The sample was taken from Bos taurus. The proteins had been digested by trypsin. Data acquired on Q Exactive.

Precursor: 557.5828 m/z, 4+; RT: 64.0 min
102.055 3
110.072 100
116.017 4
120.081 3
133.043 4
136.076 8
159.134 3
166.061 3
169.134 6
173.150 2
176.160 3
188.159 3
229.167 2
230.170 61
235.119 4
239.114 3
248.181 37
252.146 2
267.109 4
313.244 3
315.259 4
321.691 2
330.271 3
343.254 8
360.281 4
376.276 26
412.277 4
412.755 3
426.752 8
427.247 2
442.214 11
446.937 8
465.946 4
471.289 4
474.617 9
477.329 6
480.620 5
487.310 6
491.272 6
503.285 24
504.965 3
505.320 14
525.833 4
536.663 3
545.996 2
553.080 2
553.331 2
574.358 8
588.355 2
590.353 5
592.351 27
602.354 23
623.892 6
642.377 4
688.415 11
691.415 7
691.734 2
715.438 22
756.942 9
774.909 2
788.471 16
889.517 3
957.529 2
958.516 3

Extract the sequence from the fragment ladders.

Since the precursor at m/z 557.5828 has charge 4+, its neutral mass is 2226.302 Da.

y series, read from the C-terminus, starting from water plus a proton (19.018):
y1 376.276: +357.258 = K(+229.16)
y2 505.320: +129.044 = E
y3 592.351: +87.031 = S
y4 691.415: +99.064 = V
y5 788.471: +97.056 = P
y6 889.517: +101.046 = T
What is left from the last y ion to MH+: 1337.79 = an open gap

b fragments, read from the N-terminus, starting with one proton (1.007):
b1 343.254: +342.247 = L/I with the terminal +229.16
b2 503.285: +160.031 = C(+57.02)
b3 602.354: +99.069 = V
b4 715.438: +113.084 = L/I

Across the two ladders, b 715.438 to the complement of y 889.517: 623.36 = an open gap

What the steps support is [TMT6plex]-LC[Carbamidomethyl]VL(623.36 Da)TPVSEK[TMT6plex]; they leave the rest open. L stands for leucine or isoleucine, which have the same mass.

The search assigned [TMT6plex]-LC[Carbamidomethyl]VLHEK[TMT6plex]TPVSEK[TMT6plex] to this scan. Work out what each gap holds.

HEK[TMT6plex] weighs 623.359, for the gap of 623.36.
Its calculated mass is 2226.301 Da, and the precursor gives 2226.302.

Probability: 0.99
Assignments: imm. E (102.06); imm. H (110.07); imm. C(cam) (133.04); whole tag (230.17); int(HE-CO) (239.11); int(HE) (267.11); a1 (315.26); b1 (343.25); y1 (376.28); b5^2 (426.75); b7^3 (446.94); b8^3 (480.62); y2-H2O (487.31); b6^2 (491.27); b2 (503.29); y9^3 (504.97); y2 (505.32); b10^3 (546.00); p-H2O^4 (553.08); p-NH3^4 (553.33); a3 (574.36); int(EK[TMT6plex]T) (588.36); y3 (592.35); b3 (602.35); y7^2 (623.89); y8^2 (688.42); y4 (691.42); b4 (715.44); y9^2 (756.94); y5 (788.47); y6 (889.52)